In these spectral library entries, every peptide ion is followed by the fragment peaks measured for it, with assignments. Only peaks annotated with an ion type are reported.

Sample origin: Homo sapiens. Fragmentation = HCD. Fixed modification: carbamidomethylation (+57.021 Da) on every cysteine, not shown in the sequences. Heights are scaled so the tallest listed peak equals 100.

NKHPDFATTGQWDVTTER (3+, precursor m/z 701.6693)
720.354[100] y6
906.434[84] y7
605.327[68] y5
506.259[64] y4
159.092[58] imm W
175.120[40] y1
1091.516[29] y9
186.088[27] internal GQ
110.072[25] imm H
120.081[25] imm F
362.195[21] b3-H2O
101.072[21] imm Q
405.210[20] y3
1197.566[17] b11
226.119[15] b2-NH3
1034.498[15] y8
243.146[14] b2
380.206[13] b3
508.743[12] y8-H2O++
287.134[12] y2-NH3
159.077[11] internal TG
911.442[11] b8
810.393[11] b7
1192.562[11] y10
213.088[10] internal PD
1074.486[10] y9-NH3
447.220[10] b8-H2O++
445.209[10] y7-NH3++
185.092[10] internal PD-CO
1017.470[9] y8-NH3
1069.510[8] b10
489.238[8] y4-NH3
302.115[8] internal WD
599.284[8] b11++
592.285[8] b5
158.093[7] y1-NH3
431.192[7] internal PDFA
203.103[7] internal TT
893.424[7] b8-H2O
360.156[7] internal PDF
ID confidence: near certain, 99%

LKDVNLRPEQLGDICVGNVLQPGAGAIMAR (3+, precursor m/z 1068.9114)
843.448[100] y9
1084.590[34] y11
971.507[27] y10
1354.722[18] y14
739.900[14] b13++
1478.793[13] b13
1011.523[9] b18++
1061.057[8] b19++
876.456[8] b15++
839.507[7] b7
746.397[7] y8
618.338[7] y6
1183.658[7] y12
796.445[6] b14++
422.227[6] y9++
1453.795[5] y15
1591.876[5] b14
826.422[5] y9-NH3
175.119[5] y1
1297.705[5] y13
925.991[4] b16++
357.212[4] b3
1613.823[4] y16
242.186[4] b2
242.149[4] internal QL
1193.656[3] b10
431.170[3] internal CVGN
1482.263[3] y28++
355.160[3] internal PEQ
640.292[3] internal PEQLGD
232.111[3] internal CV-CO
689.375[3] y7
1117.599[3] b20++
1065.604[3] b9
377.196[3] y3
260.106[3] internal CV
490.279[3] y4
1052.548[2] b19-NH3++
274.121[2] internal IC
354.177[2] internal QPGA
467.261[2] internal PGAGAI
133.043[2] imm C(cam)
246.155[2] y2
ID confidence: near certain, 99%